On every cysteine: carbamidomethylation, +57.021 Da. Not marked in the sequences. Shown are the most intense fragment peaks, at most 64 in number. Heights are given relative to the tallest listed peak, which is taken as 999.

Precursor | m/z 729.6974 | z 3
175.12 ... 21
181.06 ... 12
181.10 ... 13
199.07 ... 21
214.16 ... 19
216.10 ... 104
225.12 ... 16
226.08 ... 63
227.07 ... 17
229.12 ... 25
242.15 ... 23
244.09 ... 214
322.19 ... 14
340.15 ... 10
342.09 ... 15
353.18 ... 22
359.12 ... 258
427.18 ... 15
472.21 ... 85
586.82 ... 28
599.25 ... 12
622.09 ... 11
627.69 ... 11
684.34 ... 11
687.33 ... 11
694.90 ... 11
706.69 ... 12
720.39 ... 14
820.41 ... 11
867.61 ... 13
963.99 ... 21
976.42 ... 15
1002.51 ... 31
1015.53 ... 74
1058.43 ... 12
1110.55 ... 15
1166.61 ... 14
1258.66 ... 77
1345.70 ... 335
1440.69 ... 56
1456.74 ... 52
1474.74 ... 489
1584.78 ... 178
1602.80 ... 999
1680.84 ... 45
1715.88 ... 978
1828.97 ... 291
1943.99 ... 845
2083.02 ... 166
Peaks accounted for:
y_1 +R	175.12
y_9	1015.53
y_11 +SR	1258.66
y_12 +S	1345.70
y_13 +E	1474.74
y_14 +Q	1602.80
y_15 +L	1715.88
y_16 +L	1828.97
y_17 +D	1943.99
b_2 +NE	244.09
b_3 +D	359.12
b_4 +L	472.21
y_13-H2O	1456.74
y_14-H2O	1584.78
y_17-NH3++	963.99
b_2-H2O	226.08
b_2-NH3	227.07
b_3-NH3	342.09
a_2	216.10
internal LQ-CO	214.16
internal DL	229.12
internal LQ	242.15
Candidate sequences:
1) NEDLLQESSRPGQAYQVPR	firm
Chemical formula: C92H147N29O33 | Error: -0.6 ppm | Cleavages seen: 9 of 18 | Protein: 28S rRNA (cytosine-C(5))-methyltransferase (Nsun5, Q8K4F6) | Organism: Mus musculus | Neutral mass: 2186.070 Da

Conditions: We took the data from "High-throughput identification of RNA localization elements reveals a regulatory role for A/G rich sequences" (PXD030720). The sample was obtained from Mus musculus. Experimental condition: material: RNA pull-down eluate from differentiated neuronal cell lysate; extract: desthiobiotinylated RNA affinity purification. Protease: trypsin. MS used: Q Exactive HF. Fragment m/z values are singly charged equivalents where a charge could be assigned, and as recorded otherwise.